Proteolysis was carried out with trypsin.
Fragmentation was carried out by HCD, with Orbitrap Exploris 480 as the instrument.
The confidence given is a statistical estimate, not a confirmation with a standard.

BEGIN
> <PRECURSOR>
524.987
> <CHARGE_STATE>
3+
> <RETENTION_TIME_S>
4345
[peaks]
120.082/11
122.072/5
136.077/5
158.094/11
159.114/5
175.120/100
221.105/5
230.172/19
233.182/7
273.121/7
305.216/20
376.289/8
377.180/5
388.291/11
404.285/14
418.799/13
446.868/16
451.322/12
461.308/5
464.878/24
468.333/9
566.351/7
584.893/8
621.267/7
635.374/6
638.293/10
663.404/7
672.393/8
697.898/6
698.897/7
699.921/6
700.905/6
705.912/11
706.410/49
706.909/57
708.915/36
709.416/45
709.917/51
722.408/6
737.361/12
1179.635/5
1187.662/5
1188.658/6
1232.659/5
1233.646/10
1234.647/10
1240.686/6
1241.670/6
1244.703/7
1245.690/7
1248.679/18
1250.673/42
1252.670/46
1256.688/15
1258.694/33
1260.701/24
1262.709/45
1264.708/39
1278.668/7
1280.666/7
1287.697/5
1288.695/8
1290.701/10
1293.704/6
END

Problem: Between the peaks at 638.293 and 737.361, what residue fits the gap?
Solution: The gap equals 99.068 and corresponds to valine (V), which has a residue mass of 99.068.

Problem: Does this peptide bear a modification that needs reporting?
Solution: Yes - a TMTpro tag on the N-terminus and a TMTpro tag on K2.

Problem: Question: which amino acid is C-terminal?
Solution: The residue is arginine (R).

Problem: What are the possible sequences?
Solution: (tmtpro)-VK(tmtpro)VNFSDR, very strong

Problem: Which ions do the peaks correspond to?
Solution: y1 = 175.120, y3 = 377.180, y5 = 638.293, y6 = 737.361, b1 = 404.285, b2 2+ = 418.799, b3 2+ = 468.333, b7 2+ = 699.921, y1-NH3 = 158.094, y2-NH3 = 273.121, y5-NH3 = 621.267, a1 = 376.289, immonium F = 120.082, tag ion = 305.216

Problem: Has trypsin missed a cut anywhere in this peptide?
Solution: After K2; 1 in total.

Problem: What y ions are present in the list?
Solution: y1, y3, y5 and y6.

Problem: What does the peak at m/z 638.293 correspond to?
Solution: The m/z 638.293 peak is y5, meaning the last 5 residues (NFSDR), charge 1+.

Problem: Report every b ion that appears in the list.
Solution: b1, b2, b3 and b7.